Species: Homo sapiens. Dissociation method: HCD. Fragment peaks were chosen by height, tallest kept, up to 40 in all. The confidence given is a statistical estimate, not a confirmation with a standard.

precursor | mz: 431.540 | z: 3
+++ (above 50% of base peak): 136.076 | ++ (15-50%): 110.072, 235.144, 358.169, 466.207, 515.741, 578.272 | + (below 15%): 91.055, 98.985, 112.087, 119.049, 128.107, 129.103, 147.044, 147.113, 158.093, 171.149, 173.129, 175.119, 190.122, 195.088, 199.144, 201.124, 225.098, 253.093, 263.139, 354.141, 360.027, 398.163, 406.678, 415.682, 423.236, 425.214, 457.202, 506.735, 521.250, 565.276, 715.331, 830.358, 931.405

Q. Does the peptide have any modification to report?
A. Yes, this peptide carries carbamidomethylation on C9.

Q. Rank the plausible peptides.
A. YVVTDHGSC[Carbamidomethyl]VR
Probability: 0.99

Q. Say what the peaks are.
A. immonium Y = 136.076, a2 = 235.144, immonium H = 110.072, y9^2 = 515.741, y8^2 = 466.207, y7^2 = 415.682, y1 = 175.119, y7 = 830.358, int(VT-CO) = 173.129, y8 = 931.405, int(VV-CO) = 171.149, y8-H2O^2 = 457.202, y4 = 521.250, int(DH) = 253.093, b2 = 263.139, y10^2 = 565.276, y9-H2O^2 = 506.735, int(VT) = 201.124, int(VV) = 199.144, int(DH-CO) = 225.098, int(HG) = 195.088, int(TDH) = 354.141, immonium R-NH3 = 112.087, y1-NH3 = 158.093, y7-H2O^2 = 406.678

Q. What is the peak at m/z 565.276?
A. m/z: 565.276 | Ion: y10^2 | Description: the last 10 residues (VVTDHGSCVR), charge 2+

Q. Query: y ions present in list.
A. y1, y4, y7, y8, y9 and y10.

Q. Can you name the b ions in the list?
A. b2.